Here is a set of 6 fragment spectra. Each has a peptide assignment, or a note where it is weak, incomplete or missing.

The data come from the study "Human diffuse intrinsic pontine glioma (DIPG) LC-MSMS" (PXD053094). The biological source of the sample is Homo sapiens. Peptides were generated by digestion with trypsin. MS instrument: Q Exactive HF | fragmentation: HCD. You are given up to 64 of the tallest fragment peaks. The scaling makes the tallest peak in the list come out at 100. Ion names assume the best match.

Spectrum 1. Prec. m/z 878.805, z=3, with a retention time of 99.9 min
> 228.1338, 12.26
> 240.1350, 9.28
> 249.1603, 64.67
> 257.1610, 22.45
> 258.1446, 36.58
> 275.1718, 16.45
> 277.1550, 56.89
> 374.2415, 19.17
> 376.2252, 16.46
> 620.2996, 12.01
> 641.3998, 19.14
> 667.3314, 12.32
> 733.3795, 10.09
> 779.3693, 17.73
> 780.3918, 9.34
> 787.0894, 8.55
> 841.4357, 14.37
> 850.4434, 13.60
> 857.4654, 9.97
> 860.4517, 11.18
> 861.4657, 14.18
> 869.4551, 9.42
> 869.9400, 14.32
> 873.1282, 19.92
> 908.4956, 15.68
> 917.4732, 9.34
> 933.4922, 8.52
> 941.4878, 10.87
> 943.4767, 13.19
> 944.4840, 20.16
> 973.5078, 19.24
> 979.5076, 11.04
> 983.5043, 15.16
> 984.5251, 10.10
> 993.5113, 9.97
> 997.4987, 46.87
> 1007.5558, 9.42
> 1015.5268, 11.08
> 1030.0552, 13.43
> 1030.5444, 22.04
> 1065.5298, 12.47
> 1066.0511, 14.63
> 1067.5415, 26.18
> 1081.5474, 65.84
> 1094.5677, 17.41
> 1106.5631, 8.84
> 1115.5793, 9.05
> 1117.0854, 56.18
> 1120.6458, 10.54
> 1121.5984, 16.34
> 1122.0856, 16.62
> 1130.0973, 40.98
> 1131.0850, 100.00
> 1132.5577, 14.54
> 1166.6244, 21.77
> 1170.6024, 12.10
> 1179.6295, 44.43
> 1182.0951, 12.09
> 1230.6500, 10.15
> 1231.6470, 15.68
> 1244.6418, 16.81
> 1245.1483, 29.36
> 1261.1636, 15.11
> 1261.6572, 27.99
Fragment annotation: 275.1718 y2 +QK; 374.2415 y3 +V; 641.3998 y6 +PAV; 973.5078 y17++; 1030.0552 y18++ +L; 1094.5677 y19++ +E; 1130.0973 y20++ +A; 1179.6295 y21++ +V; 1261.1636 y22++ +Y; 277.1550 b2 +IY; 376.2252 b3 +V; 257.1610 y2-H2O; 258.1446 y2-NH3; 780.3918 y14-NH3++; 249.1603 a2; 873.1282 prec-NH3+++; 1261.6572 y22++ isotope
Suggested sequence: IYVAELIQQLQQQALSEPAVVQK plus a potassium ion in place of a proton (+37.956 Da), site not determined
Estimated probability: 0.40
Close rivals: none in contention

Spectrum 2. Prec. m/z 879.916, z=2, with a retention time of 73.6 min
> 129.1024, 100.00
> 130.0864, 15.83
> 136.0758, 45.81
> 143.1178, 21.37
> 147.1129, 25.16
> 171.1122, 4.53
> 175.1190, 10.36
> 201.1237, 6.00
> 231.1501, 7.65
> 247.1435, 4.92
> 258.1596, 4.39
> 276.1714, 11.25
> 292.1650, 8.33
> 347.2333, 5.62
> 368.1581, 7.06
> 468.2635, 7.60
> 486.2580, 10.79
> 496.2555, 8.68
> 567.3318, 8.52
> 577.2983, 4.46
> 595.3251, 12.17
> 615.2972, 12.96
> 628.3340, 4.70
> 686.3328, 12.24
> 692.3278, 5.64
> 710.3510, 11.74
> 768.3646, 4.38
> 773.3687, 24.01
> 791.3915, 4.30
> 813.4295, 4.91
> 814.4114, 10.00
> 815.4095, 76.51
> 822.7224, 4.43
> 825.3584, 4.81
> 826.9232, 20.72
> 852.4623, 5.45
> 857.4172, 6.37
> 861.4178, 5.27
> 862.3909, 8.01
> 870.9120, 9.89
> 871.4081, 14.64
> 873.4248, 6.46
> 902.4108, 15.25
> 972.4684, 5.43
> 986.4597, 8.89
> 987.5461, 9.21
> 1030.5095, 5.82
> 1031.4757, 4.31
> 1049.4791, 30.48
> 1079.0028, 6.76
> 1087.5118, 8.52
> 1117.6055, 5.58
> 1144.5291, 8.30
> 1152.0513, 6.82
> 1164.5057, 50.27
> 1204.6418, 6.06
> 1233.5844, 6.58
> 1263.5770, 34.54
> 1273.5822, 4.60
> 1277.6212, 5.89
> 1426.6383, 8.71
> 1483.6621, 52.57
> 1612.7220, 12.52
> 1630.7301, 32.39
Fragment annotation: 147.1129 y1 +K; 486.2580 y4 +D(-h2o)LE; 615.2972 y5 +E; 686.3328 y6 +A; 773.3687 y7 +S; 902.4108 y8 +E; 1049.4791 y9 +F; 1164.5057 y10 +D; 1263.5770 y11 +V; 1426.6383 y12 +Y; 1630.7301 y14 +FG; 276.1714 b2 +KF; 496.2555 b4 +GY; 595.3251 b5 +V; 710.3510 b6 +D; 857.4172 b7 +F; 986.4597 b8 +E; 1144.5291 b10 +SA; 1273.5822 b11 +E; 1483.6621 b13 +D(-h2o)L; 1612.7220 b14 +E; 129.1024 y1-H2O; 130.0864 y1-NH3; 1031.4757 y9-H2O; 258.1596 b2-H2O; 468.2635 a4; 567.3318 a5; 870.9120 prec-H2O++; 871.4081 prec-NH3++; 368.1581 int(FGY); 136.0758 imm(Y)
Suggested sequence: KFGYVDFESAED(-h2o)LEK
Estimated probability: 0.60
Close rivals: KFGYVDFESAEDLE(-h2o)K (prob. 0.25)
These differ only in where the modification sits.

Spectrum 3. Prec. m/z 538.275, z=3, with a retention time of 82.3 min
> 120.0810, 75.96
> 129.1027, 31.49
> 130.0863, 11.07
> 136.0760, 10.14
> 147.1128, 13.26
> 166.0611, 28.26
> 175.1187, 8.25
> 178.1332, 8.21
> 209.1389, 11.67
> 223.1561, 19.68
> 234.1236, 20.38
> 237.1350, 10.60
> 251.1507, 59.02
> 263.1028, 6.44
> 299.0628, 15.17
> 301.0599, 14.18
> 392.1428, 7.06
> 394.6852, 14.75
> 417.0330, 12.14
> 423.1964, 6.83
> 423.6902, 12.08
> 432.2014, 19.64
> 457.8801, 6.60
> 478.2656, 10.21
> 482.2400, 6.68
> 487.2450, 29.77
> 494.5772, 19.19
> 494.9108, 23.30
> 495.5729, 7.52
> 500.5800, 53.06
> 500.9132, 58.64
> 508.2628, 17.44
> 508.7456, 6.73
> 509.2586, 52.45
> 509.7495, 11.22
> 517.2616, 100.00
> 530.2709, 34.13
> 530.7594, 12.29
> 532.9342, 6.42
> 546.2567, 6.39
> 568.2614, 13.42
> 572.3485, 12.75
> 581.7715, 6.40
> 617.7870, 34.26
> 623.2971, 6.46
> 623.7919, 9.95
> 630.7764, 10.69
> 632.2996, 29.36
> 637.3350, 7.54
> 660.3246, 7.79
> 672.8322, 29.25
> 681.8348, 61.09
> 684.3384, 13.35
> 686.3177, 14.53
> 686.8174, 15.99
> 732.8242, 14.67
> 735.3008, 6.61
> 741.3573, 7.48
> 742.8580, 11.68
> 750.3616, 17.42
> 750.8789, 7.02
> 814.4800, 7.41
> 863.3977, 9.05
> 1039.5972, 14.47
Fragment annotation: 147.1128 y1 +K; 478.2656 y4 +PYA; 546.2567 y9++; 581.7715 y10++ +A; 632.2996 y11++ +T; 681.8348 y12++ +V; 750.3616 y13++ +H; 500.5800 y13+++; 251.1507 b2 +LH; 394.6852 b7++; 129.1027 y1-H2O; 130.0863 y1-NH3; 623.2971 y11-H2O++; 623.7919 y11-NH3++; 672.8322 y12-H2O++; 741.3573 y13-H2O++; 223.1561 a2; 136.0760 imm(Y); 500.9132 y13+++ isotope
Suggested sequence: LHVTALDYLAPYAK with a calcium ion in place of two protons (+37.947 Da) (unlocalised)
Estimated probability: 0.90
Close rivals: none in contention

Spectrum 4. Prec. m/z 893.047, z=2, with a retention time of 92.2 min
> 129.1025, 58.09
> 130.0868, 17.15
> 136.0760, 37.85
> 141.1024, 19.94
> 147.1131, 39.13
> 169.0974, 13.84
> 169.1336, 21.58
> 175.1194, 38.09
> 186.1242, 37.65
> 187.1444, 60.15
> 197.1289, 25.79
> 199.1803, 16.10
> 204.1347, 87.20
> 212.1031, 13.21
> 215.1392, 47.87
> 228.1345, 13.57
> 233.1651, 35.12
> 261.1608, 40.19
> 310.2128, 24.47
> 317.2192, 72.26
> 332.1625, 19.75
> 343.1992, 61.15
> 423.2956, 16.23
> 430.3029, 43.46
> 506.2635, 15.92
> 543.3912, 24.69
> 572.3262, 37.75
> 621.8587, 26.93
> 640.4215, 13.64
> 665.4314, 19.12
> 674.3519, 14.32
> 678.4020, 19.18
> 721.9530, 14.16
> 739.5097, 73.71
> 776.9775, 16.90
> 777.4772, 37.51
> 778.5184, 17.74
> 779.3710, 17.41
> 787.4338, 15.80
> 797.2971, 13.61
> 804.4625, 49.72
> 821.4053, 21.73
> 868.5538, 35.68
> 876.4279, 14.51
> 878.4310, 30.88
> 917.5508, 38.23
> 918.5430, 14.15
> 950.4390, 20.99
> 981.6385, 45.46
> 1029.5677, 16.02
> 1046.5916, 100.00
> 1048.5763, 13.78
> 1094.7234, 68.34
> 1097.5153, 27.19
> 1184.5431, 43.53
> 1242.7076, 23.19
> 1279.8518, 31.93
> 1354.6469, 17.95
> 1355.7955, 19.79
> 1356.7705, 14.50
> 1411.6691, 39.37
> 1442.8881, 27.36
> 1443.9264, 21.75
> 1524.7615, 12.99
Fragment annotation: no assignments
Suggested sequence: not identified

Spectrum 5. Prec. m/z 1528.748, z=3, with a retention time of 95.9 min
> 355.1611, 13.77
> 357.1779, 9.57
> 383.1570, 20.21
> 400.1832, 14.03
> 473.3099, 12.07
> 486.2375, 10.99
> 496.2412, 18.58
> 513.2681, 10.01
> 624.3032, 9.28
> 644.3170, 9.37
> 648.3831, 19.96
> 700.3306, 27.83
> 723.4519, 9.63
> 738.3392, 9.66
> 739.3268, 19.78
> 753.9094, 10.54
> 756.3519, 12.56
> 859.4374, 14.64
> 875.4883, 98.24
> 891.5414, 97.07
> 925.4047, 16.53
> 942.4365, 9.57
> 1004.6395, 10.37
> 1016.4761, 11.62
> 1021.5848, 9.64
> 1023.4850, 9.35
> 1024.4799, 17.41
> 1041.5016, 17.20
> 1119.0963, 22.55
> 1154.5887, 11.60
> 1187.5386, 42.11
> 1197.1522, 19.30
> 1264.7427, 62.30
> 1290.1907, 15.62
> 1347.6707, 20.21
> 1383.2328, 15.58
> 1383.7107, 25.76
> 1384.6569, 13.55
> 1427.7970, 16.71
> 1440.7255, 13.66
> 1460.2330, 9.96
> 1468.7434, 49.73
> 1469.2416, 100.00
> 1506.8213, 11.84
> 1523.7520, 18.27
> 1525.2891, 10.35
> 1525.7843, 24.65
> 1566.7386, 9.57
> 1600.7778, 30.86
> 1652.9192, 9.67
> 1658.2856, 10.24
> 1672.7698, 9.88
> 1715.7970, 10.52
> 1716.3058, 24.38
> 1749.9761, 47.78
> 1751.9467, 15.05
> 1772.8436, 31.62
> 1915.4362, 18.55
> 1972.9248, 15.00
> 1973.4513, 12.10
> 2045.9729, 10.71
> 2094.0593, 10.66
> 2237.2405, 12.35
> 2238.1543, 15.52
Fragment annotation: 473.3099 y4; 723.4519 y6 +HI; 891.5414 y8 +PA; 1004.6395 y9 +I; 1264.7427 y11 +PY; 1427.7970 y12 +Y; 1652.9192 y14 +PQ; 1749.9761 y15 +P; 875.4883 y15++; 1119.0963 y19++; 1197.1522 y20++ +R; 1290.1907 y21++ +W; 1383.2328 y22++ +W; 1468.7434 y24++ +GN; 1525.2891 y25++ +I; 1600.7778 y26++ +C(triox); 1658.2856 y27++ +D; 1715.7970 y28++ +D; 400.1832 b4; 513.2681 b5 +L; 756.3519 b7 +QD; 942.4365 b8 +W; 1041.5016 b9 +V; 1154.5887 b10 +I; 1384.6569 b12 +DD; 1460.2330 y24-NH3++; 383.1570 b4-NH3; 496.2412 b5-NH3; 624.3032 b6-NH3; 738.3392 b7-H2O; 739.3268 b7-NH3; 925.4047 b8-NH3; 1023.4850 b9-H2O; 1024.4799 b9-NH3; 357.1779 int(LQD); 486.2375 int(PPQY); 648.3831 int(PAHITK); 1469.2416 y24++ isotope; 1525.7843 y25++ isotope; 1716.3058 y28++ isotope
Suggested sequence: QDGVLQDWVIDDC(triox)IGNWWRPNFEPPQYPYIPAHITKPK
Estimated probability: 0.90
Close rivals: none in contention
Explained intensity: 71%
Backbone bonds with an ion: 22 of 37

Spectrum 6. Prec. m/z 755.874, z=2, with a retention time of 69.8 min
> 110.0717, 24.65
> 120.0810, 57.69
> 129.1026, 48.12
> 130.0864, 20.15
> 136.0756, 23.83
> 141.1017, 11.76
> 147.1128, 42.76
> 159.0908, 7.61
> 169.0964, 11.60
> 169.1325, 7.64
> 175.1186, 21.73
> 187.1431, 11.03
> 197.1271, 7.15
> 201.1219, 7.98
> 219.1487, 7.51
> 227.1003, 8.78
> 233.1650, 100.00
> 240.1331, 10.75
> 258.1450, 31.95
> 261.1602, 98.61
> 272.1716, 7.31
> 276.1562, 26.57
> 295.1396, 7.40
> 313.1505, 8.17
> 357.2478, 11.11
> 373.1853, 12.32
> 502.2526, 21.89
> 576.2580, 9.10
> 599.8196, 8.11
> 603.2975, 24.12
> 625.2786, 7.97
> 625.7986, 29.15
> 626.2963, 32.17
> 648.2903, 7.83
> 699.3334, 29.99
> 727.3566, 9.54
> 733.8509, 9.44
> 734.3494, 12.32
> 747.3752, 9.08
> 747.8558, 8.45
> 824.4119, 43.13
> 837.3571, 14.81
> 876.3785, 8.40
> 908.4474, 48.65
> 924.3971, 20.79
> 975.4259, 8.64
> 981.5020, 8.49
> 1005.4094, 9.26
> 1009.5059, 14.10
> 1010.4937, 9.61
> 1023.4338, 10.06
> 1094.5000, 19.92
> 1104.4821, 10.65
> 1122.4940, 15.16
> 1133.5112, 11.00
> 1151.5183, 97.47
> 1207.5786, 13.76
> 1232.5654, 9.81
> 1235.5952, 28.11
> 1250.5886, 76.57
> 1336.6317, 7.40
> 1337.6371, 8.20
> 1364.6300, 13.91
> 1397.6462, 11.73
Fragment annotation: 147.1128 y1 +K; 276.1562 y2 +E; 502.2526 y4 +PE; 603.2975 y5 +T; 837.3571 y7 +PD(na); 924.3971 y8 +S; 1094.5000 y10 +GL; 1151.5183 y11 +G; 576.2580 y11++; 1250.5886 y12 +V; 625.7986 y12++; 1397.6462 y13 +F; 699.3334 y13++; 261.1602 b2 +IF; 908.4474 b9; 1009.5059 b10 +T; 1235.5952 b12 +PE; 1364.6300 b13 +E; 129.1026 y1-H2O; 130.0864 y1-NH3; 258.1450 y2-H2O; 1133.5112 y11-H2O; 1232.5654 y12-H2O; 233.1650 a2; 981.5020 a10; 201.1219 int(LS); 120.0810 imm(F); 626.2963 y12++ isotope
Suggested sequence: IFVGGLSPDTPEEK with a sodium ion in place of a proton (+21.982 Da); the site is not settled
Estimated probability: 0.90
Close rivals: none in contention